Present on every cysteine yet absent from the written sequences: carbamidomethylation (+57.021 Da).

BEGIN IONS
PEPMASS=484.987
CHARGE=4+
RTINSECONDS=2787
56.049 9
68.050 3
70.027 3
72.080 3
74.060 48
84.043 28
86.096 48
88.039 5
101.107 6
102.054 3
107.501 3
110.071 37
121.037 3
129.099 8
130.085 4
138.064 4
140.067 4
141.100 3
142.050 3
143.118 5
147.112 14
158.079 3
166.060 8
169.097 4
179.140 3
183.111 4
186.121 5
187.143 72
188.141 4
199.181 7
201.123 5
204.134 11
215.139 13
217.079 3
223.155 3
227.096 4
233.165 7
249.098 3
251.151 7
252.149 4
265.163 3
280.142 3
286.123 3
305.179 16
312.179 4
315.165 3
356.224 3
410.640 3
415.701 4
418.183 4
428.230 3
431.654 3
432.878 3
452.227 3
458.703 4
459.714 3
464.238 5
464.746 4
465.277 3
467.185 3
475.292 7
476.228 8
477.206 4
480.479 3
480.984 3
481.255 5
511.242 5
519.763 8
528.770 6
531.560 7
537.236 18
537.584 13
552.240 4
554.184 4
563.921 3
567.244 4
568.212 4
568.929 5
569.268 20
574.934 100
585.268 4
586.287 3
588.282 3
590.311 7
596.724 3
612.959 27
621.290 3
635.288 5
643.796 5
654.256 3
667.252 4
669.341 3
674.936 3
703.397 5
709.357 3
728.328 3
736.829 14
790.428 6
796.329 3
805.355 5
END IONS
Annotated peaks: 147.112 is y1; 74.060 is y1++; 204.134 is y2; 305.179 is y3; 475.292 is y5; 590.311 is y6; 703.397 is y7; 790.428 is y8; 528.770 is y10++; 586.287 is y11++; 643.796 is y12++; 736.829 is y14++; 805.355 is y15++; 537.236 is y15+++; 574.934 is y16+++; 215.139 is b2; 465.277 is b4; 130.085 is y1-NH3; 186.121 is y2-H2O; 201.123 is y4-NH3++; 519.763 is y10-H2O++; 635.288 is y12-NH3++; 728.328 is y14-NH3++; 187.143 is a2; 480.479 is precursor-H2O++++; 223.155 is int IH-CO; 251.151 is int IH; 84.043 is imm(E-H2O); 86.096 is imm(L/I); 88.039 is imm(D); 101.107 is imm(K); 102.054 is imm(E); 110.071 is imm(H)
Top hit: TLIHGEDDEHSLDGITGK
Match confidence: almost certain
PTMs: none
Bonds covered: 13 of 17
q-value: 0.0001
From protein: Extracellular solute-binding protein (rbsB-2, I3R826)
Location: 293-310

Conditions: The sample under study is from Haloferax mediterranei ATCC 33500. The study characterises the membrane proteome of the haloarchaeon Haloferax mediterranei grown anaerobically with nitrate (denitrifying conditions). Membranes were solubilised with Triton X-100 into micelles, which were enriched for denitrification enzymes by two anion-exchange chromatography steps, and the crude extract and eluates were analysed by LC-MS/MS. Conditions of this sample: strain: R-4 (ATCC 33500); material: membrane fraction (detergent micelles); genotype: wild type; treatment: anaerobic with 50 mM nitrate (denitrifying); time: 6 days anaerobic incubation; medium: 20% salt water with 0.5% yeast extract; extract: Triton X-100 solubilised membrane proteins; method: reversed-phase peptide LC, positive ESI QTOF, Auto MS/MS. Peptides were generated by digestion with trypsin. Peptides were fragmented with CID.